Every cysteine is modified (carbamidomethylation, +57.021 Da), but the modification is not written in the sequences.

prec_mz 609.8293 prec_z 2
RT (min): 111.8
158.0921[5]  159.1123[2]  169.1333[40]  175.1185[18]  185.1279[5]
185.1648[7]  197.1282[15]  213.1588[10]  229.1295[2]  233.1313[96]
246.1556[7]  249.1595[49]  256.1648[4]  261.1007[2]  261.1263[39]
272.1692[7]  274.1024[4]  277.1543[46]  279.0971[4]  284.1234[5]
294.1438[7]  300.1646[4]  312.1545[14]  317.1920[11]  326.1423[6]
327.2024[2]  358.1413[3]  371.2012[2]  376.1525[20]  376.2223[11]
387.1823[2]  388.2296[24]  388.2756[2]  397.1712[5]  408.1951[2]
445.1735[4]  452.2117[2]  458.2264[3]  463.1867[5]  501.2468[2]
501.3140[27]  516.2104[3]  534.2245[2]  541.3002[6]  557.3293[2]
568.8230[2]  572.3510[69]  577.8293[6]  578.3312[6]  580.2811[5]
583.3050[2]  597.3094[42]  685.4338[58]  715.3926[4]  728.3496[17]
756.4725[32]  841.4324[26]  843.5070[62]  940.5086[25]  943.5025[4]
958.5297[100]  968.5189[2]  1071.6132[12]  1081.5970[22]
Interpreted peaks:
175.1185,y_1 +R
246.1556,y_2 +A
317.1920,y_3 +A
388.2296,y_4 +A
501.3140,y_5 +L
572.3510,y_6 +A
685.4338,y_7 +L
756.4725,y_8 +A
843.5070,y_9 +S
958.5297,y_10 +D
1071.6132,y_11 +L
261.1263,b_2 +M[Oxidation]L
376.1525,b_3 +D
463.1867,b_4 +S
534.2245,b_5 +A
158.0921,y_1-NH3
229.1295,y_2-NH3
300.1646,y_3-NH3
371.2012,y_4-NH3
197.1282,b_2-CH4SO
312.1545,b_3-CH4SO
358.1413,b_3-H2O
445.1735,b_4-H2O
516.2104,b_5-H2O
583.3050,b_6-CH4SO
233.1313,a_2
577.8293,p-CH4SO^2
185.1279,internal AL
256.1648,internal ALA
274.1024,internal DSA
327.2024,internal ALAA
578.3312,p-CH4SO^2 13C
Best match: M[Oxidation]LDSALALAAAR
Match probability: 99%
Next best: n/a
PTMs: oxidation on M1
Calculated mass: 1217.6438 Da
Backbone bonds with an ion: 11 of 11
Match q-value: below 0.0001
Protein match: Glyceraldehyde-3-phosphate dehydrogenase (gap, P27726)
Taxon: Pseudomonas aeruginosa
Precursor neutral mass: 1217.644 Da
Residues the ladder does not order: none
Probable co-eluting peptide: YLVLMPNNPR, 2+, precursor 608.83. Ions: y_2 272.1692, b_2 277.1543, b_3 376.2223, y_5 597.3094, y_6 728.3496, y_7 841.4324

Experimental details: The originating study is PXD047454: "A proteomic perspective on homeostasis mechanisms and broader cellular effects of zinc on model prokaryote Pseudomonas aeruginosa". Species of origin: Pseudomonas aeruginosa PAO1. Experimental condition: material: cells; medium: M9 minimal medium; time: 16 h (mid-log phase). The proteins underwent trypsin digestion. The peptides were measured on Q Exactive.